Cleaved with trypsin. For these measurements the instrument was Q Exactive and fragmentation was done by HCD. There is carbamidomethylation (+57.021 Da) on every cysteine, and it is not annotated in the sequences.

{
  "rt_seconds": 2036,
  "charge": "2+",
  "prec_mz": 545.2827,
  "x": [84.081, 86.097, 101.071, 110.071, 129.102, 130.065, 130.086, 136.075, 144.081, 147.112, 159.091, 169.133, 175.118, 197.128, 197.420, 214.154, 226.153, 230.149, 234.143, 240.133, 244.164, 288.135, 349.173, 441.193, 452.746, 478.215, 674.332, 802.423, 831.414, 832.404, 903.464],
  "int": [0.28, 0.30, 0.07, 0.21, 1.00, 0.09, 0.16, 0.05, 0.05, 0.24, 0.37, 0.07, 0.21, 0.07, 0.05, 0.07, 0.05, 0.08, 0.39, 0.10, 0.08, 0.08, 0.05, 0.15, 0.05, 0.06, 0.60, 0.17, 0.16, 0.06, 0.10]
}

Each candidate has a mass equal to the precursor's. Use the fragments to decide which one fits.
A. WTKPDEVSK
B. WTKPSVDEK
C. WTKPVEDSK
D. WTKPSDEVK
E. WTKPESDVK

C - WTKPVEDSK. Number of matched b and y ions: 6 for A, 5 for B, 8 for C, 5 for D and 5 for E.

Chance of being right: 99%
Fragment assignments: 84.081 immonium K-NH3, 129.102 y1-H2O, 130.086 y1-NH3, 147.112 y1, 159.091 immonium W, 169.133 internal PV-CO, 197.128 internal PV, 226.153 internal KP, 230.149 internal TK, 234.143 y2, 288.135 b2, 349.173 y3, 441.193 internal PVED, 478.215 y4, 674.332 y6, 802.423 y7, 903.464 y8